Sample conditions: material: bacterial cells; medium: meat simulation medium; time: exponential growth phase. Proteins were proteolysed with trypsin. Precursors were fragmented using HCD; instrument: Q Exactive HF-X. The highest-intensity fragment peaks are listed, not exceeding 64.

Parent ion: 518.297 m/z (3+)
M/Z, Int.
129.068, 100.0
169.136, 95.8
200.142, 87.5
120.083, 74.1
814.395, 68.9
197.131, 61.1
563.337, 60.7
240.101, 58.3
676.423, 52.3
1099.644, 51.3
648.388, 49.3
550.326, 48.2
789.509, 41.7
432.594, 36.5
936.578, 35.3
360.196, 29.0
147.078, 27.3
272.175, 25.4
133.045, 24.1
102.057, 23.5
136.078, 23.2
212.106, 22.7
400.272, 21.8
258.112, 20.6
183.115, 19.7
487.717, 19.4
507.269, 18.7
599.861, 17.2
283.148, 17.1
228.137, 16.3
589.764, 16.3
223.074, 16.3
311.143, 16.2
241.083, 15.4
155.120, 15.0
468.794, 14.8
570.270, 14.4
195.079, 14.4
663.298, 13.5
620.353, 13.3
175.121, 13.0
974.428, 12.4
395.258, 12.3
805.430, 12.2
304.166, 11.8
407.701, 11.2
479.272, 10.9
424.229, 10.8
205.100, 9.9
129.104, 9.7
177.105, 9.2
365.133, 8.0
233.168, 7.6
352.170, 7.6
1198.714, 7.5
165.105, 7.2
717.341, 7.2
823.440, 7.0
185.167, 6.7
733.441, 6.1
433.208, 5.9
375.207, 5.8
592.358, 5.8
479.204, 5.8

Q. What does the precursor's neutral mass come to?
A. By the relation M = (m/z − 1.00728) × 3, M is 1551.869 Da.

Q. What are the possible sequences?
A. EQPVYFLLYKPR
How sure: almost certain, 99%
Also possible: none

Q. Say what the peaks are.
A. a1+ = 102.057 | Imm-F = 120.083 | Imm-Y = 136.078 | PV-CO internal = 169.136 | y1+ = 175.121 | PV internal = 197.131 | b2-H2O+ = 240.101 | b2-NH3+ = 241.083 | b2+ = 258.112 | y2+ = 272.175 | YF-CO internal = 283.148 | YF internal = 311.143 | PVY internal = 360.196 | y6++ = 395.258 | y3+ = 400.272 | YFL internal = 424.229 | y10+++ = 432.594 | y7++ = 468.794 | PVYF internal = 507.269 | y8++ = 550.326 | y4+ = 563.337 | y9++ = 599.861 | PVYFL internal = 620.353 | y10++ = 648.388 | y5+ = 676.423 | PVYFLL internal = 733.441 | y6+ = 789.509 | y7+ = 936.578 | y8+ = 1099.644 | y9+ = 1198.714
Likely also present: NLFGFC[Carbamidomethyl]PFHEER [z=3] - b2+ = 228.137 | y2+ = 304.166 | b3+ = 375.207 | y3+ = 433.208 | y4+ = 570.270 | y5+ = 717.341 | y6+ = 814.395 | y7+ = 974.428